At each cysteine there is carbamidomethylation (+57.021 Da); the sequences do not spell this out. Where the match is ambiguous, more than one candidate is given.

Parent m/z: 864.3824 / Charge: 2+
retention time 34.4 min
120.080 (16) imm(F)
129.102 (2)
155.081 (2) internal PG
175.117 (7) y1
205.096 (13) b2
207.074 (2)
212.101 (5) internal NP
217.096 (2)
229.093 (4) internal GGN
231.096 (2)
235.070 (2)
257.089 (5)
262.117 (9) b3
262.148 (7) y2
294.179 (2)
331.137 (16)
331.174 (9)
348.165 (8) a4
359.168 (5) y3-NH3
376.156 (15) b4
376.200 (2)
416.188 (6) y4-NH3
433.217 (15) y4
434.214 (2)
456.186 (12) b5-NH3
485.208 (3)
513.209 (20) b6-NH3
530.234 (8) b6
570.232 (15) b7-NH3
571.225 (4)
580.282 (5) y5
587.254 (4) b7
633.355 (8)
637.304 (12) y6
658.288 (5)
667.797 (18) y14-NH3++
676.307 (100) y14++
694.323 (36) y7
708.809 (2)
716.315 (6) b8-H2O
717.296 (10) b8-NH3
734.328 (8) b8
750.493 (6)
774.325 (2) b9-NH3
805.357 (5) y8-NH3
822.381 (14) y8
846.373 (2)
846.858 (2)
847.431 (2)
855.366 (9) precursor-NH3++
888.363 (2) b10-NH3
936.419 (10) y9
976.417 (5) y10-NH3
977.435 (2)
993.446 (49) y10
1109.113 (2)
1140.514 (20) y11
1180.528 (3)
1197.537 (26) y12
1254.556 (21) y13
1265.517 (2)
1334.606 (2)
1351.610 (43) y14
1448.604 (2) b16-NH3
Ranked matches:
  FGGNPGGFGNQGGFGNSR picked at isotope +1 (very likely, 90%)
Intensity explained: 86%
Backbone bonds with an ion: 15 of 17
Protein: TAR DNA-binding protein 43 (TARDBP, Q13148)
Precursor neutral mass: 1726.750 Da (M+1 peak)

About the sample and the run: The specimen is from Homo sapiens. The protease used was trypsin. Fragmentation = HCD.